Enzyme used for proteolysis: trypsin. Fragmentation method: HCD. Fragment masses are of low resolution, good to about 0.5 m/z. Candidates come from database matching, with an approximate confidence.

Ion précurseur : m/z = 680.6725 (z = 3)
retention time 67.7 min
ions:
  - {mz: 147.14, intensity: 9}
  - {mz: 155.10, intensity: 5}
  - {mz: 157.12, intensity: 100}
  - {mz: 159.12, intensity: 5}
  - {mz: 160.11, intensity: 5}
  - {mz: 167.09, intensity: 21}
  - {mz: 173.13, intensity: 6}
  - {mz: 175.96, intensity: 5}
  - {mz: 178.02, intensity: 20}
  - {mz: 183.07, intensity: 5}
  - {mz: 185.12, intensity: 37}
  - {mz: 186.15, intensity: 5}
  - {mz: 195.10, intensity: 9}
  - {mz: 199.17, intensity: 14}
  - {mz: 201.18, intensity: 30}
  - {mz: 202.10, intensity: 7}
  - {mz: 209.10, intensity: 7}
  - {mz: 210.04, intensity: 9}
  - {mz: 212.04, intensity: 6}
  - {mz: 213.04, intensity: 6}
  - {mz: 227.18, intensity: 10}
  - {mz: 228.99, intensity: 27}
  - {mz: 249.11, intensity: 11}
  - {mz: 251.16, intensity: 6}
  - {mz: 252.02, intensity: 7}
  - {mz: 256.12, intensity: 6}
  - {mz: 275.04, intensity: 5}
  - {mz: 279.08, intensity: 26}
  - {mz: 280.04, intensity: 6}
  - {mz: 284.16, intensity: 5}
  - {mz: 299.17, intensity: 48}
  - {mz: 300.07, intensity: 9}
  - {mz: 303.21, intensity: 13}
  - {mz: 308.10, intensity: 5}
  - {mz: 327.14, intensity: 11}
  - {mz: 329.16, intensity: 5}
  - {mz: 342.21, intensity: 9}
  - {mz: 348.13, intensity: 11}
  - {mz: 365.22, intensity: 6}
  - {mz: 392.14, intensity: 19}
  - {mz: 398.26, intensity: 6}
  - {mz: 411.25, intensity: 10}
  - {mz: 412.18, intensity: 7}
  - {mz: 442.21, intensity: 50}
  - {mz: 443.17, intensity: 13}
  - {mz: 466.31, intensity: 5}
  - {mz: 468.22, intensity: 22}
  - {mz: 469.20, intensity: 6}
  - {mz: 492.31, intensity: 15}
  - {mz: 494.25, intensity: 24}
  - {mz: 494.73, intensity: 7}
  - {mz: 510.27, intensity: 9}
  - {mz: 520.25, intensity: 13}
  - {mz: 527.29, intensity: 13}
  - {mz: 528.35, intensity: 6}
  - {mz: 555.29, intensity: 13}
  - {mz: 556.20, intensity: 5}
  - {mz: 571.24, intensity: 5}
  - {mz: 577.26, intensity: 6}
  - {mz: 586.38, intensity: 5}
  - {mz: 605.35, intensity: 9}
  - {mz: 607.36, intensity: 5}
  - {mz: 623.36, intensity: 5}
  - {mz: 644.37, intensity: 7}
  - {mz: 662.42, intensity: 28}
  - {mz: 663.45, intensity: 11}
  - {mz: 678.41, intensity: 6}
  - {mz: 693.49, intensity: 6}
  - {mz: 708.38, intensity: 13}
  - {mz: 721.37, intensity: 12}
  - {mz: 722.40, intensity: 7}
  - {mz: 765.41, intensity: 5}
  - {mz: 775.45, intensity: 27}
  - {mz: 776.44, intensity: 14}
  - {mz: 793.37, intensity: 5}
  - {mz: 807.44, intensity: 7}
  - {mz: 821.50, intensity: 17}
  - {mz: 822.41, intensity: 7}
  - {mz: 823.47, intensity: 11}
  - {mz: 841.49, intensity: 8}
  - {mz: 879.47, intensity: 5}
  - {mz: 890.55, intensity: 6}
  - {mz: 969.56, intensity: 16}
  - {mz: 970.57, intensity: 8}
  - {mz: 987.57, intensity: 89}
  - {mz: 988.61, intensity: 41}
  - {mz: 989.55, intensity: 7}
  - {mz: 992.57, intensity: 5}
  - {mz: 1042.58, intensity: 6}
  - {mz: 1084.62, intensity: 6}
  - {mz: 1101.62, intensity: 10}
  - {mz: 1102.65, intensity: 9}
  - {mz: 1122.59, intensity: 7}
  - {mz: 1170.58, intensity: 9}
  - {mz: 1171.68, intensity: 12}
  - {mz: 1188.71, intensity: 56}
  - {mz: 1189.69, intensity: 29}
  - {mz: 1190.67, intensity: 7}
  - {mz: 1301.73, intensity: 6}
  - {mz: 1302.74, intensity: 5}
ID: ALYYDLISNPDIH[+57.0215]GTYK (leaning)
Interpreted peaks: y1+ = 147.14, a2+ = 157.12, b2-H2O+ = 167.09, b2+ = 185.12, b3+ = 348.13, y3+ = 411.25, y4+ = 468.22, y4+ iso1 = 469.20, y8++ = 494.25, b9++ = 527.29, y5-H2O+ = 644.37, y5+ = 662.42, y5+ iso1 = 663.45, b6-H2O+ = 721.37, b6-H2O+ iso1 = 722.40, y13++ = 765.41, y6+ = 775.45, y6+ iso1 = 776.44, y7+ = 890.55, y8+ = 987.57, y8+ iso1 = 988.61, y9+ = 1101.62, y10+ = 1188.71, y10+ iso1 = 1189.69, y11+ = 1301.73, y11+ iso1 = 1302.74